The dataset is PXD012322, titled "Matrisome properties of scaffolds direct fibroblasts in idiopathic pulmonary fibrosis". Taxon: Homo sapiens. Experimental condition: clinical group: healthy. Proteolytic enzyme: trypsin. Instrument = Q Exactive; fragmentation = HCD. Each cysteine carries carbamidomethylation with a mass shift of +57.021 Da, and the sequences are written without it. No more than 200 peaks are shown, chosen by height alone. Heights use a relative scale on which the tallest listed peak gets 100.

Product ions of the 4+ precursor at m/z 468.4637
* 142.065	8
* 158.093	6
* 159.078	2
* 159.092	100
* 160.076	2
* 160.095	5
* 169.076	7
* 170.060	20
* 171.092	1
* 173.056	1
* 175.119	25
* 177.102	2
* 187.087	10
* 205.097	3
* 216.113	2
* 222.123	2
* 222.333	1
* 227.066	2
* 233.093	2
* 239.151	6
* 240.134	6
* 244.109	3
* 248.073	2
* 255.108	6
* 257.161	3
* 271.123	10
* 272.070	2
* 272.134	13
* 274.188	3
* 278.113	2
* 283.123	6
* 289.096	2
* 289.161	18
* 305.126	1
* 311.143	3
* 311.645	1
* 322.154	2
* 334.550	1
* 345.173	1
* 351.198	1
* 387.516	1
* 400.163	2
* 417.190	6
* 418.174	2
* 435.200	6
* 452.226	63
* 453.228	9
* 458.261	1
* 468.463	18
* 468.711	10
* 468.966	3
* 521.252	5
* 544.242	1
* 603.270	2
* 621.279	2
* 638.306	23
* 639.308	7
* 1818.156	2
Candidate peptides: {"KQCSKEDGGGWWYNR": 0.90}
PTMs: only the fixed ones
Chemical formula: C81H115N25O25S
Monoisotopic mass: 1869.8217 Da
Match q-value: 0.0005
Protein match: Fibrinogen beta chain (FGB, P02675)
Location: 422-436
Order taken from the database: K1-Q2, S4-W11
Fragment annotation: 175.119 y1+, 289.161 y2+, 452.226 y3+, 638.306 y4+, 257.161 b2+, 417.190 b3+, 158.093 y1-NH3+, 272.134 y2-NH3+, 435.200 y3-NH3+, 621.279 y4-NH3+, 311.143 y4-NH3++, 239.151 b2-H2O+, 240.134 b2-NH3+, 400.163 b3-NH3+, 468.463 p++++, 173.056 internal-DG, 216.113 internal-GW-CO, 244.109 internal-GW, 278.113 internal-YN, 289.096 internal-QC, 159.092 imm(W), 160.095 imm(W) isotope, 311.645 y4-NH3++ isotope, 453.228 y3+ isotope, 468.711 p++++ isotope, 468.966 p++++ 2nd isotope, 639.308 y4+ isotope